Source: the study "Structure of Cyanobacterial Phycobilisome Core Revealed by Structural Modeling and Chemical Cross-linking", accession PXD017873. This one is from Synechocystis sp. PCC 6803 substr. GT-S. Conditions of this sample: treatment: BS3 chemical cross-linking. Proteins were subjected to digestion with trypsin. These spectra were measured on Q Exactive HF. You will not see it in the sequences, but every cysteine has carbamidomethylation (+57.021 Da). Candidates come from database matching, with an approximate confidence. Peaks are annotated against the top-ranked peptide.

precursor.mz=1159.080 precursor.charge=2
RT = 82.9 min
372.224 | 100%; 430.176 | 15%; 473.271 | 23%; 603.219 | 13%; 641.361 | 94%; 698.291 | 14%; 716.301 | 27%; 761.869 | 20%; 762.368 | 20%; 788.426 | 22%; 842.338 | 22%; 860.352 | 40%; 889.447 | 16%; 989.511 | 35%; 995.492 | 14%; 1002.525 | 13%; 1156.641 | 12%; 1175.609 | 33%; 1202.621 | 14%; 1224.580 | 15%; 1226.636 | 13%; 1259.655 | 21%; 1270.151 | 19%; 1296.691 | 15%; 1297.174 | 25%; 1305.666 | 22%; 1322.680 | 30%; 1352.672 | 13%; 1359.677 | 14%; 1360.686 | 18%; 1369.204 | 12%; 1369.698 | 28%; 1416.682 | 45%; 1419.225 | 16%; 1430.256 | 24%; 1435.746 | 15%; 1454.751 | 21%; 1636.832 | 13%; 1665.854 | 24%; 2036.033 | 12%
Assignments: y9 989.511 | y11 1175.609 | y12 1322.680 | y15 1665.854 | b8 995.492 | y12-NH3 1305.666
Leading candidate: VFNQYTELFSVGDLAQMVQK (strong, 90%)
Formula: C105H161N25O32S; Theoretical neutral mass: 2316.1460 Da; Share of listed intensity explained: 16%; Protein match: Sulfolipid biosynthesis protein SqdB (sqdB, P73128); Residues: 289-308; Species: Synechocystis sp.; Residues whose order the peaks leave open: V1-Y5, T6-L8, S10-V11, G12-K20